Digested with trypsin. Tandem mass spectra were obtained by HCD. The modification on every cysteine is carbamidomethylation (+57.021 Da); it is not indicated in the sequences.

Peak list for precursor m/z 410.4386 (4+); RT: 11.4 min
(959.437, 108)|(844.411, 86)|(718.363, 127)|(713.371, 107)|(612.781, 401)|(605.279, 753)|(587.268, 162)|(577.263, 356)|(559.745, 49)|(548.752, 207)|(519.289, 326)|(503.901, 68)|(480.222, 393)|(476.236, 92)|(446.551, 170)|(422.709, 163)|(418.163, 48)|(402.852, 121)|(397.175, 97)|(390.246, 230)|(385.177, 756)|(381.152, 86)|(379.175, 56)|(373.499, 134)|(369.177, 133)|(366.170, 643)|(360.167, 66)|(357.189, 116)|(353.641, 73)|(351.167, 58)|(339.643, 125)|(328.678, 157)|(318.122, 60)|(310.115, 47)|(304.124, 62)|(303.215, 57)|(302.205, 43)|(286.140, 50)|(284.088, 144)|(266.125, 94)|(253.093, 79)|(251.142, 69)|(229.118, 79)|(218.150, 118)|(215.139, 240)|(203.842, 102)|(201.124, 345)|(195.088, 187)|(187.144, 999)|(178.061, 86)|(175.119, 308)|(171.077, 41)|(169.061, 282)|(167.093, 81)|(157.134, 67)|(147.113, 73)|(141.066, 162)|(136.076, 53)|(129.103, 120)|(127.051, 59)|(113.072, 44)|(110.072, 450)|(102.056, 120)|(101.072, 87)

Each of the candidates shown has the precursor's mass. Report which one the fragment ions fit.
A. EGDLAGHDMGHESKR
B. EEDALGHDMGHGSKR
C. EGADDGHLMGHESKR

A

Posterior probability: 99%
Peaks accounted for: a1 = 102.056, immonium H = 110.072, internal GH-CO = 167.093, b2-H2O = 169.061, y1 = 175.119, internal GH = 195.088, internal DL-CO = 201.124, internal DL = 229.118, y4-H2O++ = 251.142, internal HD = 253.093, internal AGH = 266.125, b3-H2O = 284.088, internal GDL = 286.140, y2 = 303.215, internal GHD = 310.115, y5++ = 328.678, y6++ = 357.189, y9+++ = 366.170, internal AGHD = 381.152, y10+++ = 385.177, y3 = 390.246, b4-H2O = 397.175, y7++ = 422.709, y12+++ = 446.551, y8++ = 480.222, y14+++ = 503.901, y4 = 519.289, y9++ = 548.752, y10++ = 577.263, y11++ = 612.781, y6 = 713.371, y7 = 844.411, y8 = 959.437